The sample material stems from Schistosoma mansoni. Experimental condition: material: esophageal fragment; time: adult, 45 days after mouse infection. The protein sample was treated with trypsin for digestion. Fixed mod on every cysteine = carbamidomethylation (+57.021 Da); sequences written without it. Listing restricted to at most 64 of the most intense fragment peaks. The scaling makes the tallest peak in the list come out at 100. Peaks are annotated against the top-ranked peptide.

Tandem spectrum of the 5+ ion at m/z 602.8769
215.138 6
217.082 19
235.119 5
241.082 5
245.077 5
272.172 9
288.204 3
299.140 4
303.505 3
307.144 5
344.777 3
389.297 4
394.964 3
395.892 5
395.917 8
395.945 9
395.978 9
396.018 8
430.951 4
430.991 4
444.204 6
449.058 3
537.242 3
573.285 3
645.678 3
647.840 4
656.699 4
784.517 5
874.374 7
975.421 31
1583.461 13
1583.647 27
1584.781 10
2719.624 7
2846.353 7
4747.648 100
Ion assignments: y2 (307.144), y3 (444.204), y7 (874.374), y8 (975.421), b2 (217.082)
Best match: TDDPENRDSEKVPHSNTITDDSIHCK
P(correct): 60%
Other candidates: none of these (40%)
Observed mass: 3009.348 Da